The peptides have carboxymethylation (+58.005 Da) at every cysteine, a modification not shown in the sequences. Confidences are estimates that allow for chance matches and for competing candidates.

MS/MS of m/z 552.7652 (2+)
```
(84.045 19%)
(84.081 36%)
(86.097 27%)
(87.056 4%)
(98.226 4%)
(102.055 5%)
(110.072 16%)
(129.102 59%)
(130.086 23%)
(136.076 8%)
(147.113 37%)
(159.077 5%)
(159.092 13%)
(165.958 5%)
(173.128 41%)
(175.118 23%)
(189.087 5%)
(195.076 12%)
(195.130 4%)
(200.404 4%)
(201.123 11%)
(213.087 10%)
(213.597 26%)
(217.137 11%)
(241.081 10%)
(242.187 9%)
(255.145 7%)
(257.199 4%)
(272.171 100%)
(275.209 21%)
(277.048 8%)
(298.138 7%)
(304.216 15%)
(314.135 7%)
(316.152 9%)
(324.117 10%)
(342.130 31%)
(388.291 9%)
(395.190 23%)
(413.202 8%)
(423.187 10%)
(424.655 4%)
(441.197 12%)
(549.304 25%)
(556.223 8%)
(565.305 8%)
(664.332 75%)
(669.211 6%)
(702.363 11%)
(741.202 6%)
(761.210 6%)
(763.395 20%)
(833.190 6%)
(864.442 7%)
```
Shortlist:
1. [-17.0265]-QETVDCLKK	very strong, 99%
PTMs: cyclisation to pyroglutamate on the N-terminus | Elemental formula: C46H77N11O18S | Monoisotopic mass: 1103.5169 Da | Matched intensity: 61% | Bond coverage: 7 of 8 | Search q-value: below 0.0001 | Observed mass: 1103.516 Da | Order taken from the database: Q1-E2
Annotated peaks:
* 84.045 = a1
* 84.081 = immonium K-NH3
* 86.097 = immonium L/I
* 102.055 = immonium E
* 129.102 = y1-H2O
* 130.086 = y1-NH3
* 147.113 = y1
* 173.128 = int(TV-CO)
* 201.123 = int(TV)
* 213.087 = a2
* 241.081 = b2
* 242.187 = int(LK)
* 257.199 = y2-H2O
* 275.209 = y2
* 277.048 = int(DC)
* 314.135 = a3
* 324.117 = b3-H2O
* 342.130 = b3
* 388.291 = y3
* 413.202 = a4
* 423.187 = b4-H2O
* 441.197 = b4
* 549.304 = y4
* 556.223 = b5
* 664.332 = y5
* 763.395 = y6
* 864.442 = y7

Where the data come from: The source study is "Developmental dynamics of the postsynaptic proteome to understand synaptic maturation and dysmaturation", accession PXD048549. Species listed for the study: Callithrix jacchus and Mus musculus. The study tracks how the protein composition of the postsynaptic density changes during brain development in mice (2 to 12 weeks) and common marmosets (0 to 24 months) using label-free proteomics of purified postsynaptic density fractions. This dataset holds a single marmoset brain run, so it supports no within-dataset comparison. Cleavage enzyme: trypsin. Tandem mass spectra were obtained on Q Exactive HF-X by means of HCD fragmentation.